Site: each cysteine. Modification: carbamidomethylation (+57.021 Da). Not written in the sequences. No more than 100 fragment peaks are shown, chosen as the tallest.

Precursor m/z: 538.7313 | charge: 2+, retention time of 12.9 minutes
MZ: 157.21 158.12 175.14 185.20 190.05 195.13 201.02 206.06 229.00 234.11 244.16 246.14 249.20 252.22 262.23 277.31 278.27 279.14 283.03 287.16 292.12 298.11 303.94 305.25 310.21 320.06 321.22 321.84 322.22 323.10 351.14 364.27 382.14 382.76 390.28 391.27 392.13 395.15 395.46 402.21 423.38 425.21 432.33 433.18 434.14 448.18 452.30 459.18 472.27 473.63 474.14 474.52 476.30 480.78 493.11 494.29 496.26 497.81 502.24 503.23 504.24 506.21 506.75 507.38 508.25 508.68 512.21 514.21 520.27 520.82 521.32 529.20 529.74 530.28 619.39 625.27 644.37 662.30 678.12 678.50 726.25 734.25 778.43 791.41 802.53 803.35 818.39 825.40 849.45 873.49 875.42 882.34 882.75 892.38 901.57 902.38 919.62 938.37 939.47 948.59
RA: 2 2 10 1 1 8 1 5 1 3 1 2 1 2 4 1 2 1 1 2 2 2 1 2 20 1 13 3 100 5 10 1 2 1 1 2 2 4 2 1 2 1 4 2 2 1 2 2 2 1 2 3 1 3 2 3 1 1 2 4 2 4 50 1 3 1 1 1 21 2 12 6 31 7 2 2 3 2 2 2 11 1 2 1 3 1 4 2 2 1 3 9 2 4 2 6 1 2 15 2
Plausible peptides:
- HGGVTGM[Oxidation]MDR | 70%
- HGGVTGMM[Oxidation]DR | 30%
Localization is not certain.
Protein match: Acetohydroxy-acid reductoisomerase (AB1Y20_017061, A0AB34I7U5) | Residues: 269-278 | Taxon: Prymnesium parvum
Fragment assignments (top candidate): 175.14 = y1, 726.25 = y6, 882.34 = y8, 939.47 = y9, 195.13 = b2, 252.22 = b3, 351.14 = b4, 452.30 = b5, 902.38 = b9, 158.12 = y1-NH3, 234.11 = b3-H2O, 434.14 = b5-H2O, 529.74 = precursor-H2O++

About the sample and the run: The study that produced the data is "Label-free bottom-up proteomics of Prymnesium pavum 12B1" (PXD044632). The sample was prepared from Prymnesium parvum. The sample: strain: 12B1; material: lyophilized cell pellet; extract: tryptic peptides (urea/SDS lysate). Protein digestion was performed with trypsin. Mass spectrometer: Orbitrap Fusion. Fragmentation method: CID. Fragment m/z values are accurate only to about 0.5.